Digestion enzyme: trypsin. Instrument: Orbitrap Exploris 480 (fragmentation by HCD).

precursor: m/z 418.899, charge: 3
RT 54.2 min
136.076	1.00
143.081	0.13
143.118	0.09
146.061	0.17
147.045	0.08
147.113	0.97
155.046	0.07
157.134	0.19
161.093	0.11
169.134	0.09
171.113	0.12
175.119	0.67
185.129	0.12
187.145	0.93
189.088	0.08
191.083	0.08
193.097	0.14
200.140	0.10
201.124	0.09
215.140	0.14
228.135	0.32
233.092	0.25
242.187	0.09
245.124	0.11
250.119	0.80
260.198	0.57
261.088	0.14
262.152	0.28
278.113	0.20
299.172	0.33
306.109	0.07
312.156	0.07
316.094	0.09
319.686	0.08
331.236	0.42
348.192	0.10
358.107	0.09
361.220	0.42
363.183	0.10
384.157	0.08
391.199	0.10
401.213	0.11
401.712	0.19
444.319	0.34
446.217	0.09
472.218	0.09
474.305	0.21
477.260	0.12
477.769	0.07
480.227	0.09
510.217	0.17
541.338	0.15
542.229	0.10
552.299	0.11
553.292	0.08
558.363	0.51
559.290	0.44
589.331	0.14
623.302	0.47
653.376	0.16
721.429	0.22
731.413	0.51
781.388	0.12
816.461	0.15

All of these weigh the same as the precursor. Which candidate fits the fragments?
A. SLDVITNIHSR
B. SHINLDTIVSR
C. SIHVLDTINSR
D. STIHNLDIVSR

STIHNLDIVSR, labeled D.

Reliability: 0.99
Fragment matches:
a2: 161.093
y1: 175.119
b2: 189.088
y2-NH3: 245.124
y2: 262.152
y3: 361.220
b7 2+: 391.199
y4: 474.305
y8 2+: 477.260
y5: 589.331
b7: 781.388
y7: 816.461
Another precursor seems to contribute: NYNLALK (2+, m/z 418.24): y1 147.113, y2 260.198, b2 278.113, y3 331.236, y4 444.319, y5 558.363, y6 721.429